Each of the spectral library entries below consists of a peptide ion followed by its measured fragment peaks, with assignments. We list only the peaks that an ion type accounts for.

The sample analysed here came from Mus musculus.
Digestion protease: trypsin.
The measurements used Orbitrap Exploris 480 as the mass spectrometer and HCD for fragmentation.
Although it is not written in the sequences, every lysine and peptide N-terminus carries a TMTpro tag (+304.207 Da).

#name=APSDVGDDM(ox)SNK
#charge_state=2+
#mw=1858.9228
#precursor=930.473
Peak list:
300.121[157] int. PSD;
305.216[364] whole tag;
348.259[372] a1;
376.253[999] b1;
451.323[264] y1;
565.367[128] y2;
652.399[214] y3;
675.367[535] b4;
735.436[316] y4-CH4SO;
774.438[170] b5;
831.456[109] b6;
850.466[298] y5-CH4SO;
898.475[707] prec-CH4SO^2+;
914.464[79] y5;
946.486[174] b7;
1022.515[249] y7-CH4SO;
1061.518[164] b8;
1086.519[89] y7;
1121.584[239] y8-CH4SO;
1236.611[85] y9-CH4SO;
1420.698[339] y11-CH4SO;
1484.695[105] y11
Estimated confidence: almost certain, 99%

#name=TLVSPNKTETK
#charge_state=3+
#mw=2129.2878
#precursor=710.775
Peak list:
305.215[328] whole tag;
406.264[617] b1;
451.323[378] y1;
519.349[617] b2;
552.371[368] y2;
590.423[141] a3;
618.419[999] b3;
681.416[262] y3;
705.452[667] b4;
713.437[546] y7^2+;
756.954[335] y8^2+;
782.464[405] y4;
789.974[176] b9^2+;
1425.871[294] y7;
1512.894[188] y8
Estimated confidence: almost certain, 99%

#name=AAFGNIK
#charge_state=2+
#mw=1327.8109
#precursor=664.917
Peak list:
172.072[81] int. GN;
305.216[526] whole tag;
319.142[126] int. FGN;
348.258[310] a1;
376.253[792] b1;
419.298[119] a2;
447.292[719] b2;
451.323[999] y1;
564.407[278] y2;
566.367[118] a3;
594.361[391] b3;
651.382[310] b4;
655.908[78] prec-H2O^2+;
678.453[242] y3;
735.473[398] y4;
737.431[190] a5;
765.427[876] b5;
850.517[228] a6;
878.513[487] b6;
882.545[285] y5;
953.581[322] y6
Estimated confidence: almost certain, 99%

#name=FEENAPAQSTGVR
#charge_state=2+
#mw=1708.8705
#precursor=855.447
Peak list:
175.120[621] y1;
297.157[298] int. PAQ;
305.216[255] whole tag;
314.184[155] y3-NH3;
331.211[215] y3;
424.290[302] a1;
432.259[158] y4;
452.285[526] b1;
519.291[181] y5;
581.329[358] b2;
647.349[151] y6;
710.371[347] b3;
798.414[320] y8-NH3;
815.441[965] y8;
824.416[514] b4;
846.940[224] prec-NH3^2+;
867.460[199] a5;
886.479[532] y9;
895.453[999] b5;
1000.522[800] y10;
1063.546[139] b7;
1129.565[599] y11;
1258.609[571] y12
Estimated confidence: almost certain, 99%